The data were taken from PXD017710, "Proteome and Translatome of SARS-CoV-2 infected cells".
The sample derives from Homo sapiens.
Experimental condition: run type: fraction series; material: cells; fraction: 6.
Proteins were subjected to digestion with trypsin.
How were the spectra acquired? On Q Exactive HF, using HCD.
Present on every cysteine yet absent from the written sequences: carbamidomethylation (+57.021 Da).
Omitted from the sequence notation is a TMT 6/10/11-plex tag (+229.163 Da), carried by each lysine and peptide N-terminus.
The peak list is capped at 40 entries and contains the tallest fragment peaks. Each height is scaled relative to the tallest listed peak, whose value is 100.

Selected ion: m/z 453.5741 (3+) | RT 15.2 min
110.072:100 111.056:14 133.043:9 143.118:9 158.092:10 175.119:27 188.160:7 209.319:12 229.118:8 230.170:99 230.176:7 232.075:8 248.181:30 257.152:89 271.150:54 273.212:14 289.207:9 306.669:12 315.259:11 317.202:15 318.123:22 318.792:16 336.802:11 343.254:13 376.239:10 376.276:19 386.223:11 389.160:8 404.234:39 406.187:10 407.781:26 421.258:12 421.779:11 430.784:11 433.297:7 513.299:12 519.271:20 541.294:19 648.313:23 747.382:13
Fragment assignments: 110.072 Imm-H, 133.043 Imm-C(cam), 158.092 y1-NH3, 175.119 y1, 229.118 internal-VE, 230.170 intact tag, 232.075 internal-AC, 271.150 b3++, 289.207 a1, 306.669 b4++, 317.202 b1, 318.123 y2-NH3, 376.239 a2, 386.223 b2-H2O, 389.160 y3-NH3, 404.234 b2, 406.187 y3, 513.299 a3, 519.271 y4, 541.294 b3, 648.313 y5, 747.382 y6
Proposed peptides:
* SSHAVELACR	0.99
Calculated monoisotopic mass: 1357.6975 Da; Error: +2.2 ppm; Share of listed intensity explained: 63%; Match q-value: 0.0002; Source protein: Ataxin-10 (ATXN10, Q9UBB4); Taxon: Homo sapiens; Neutral mass: 1357.700 Da; Residues the ladder does not order: A8-C9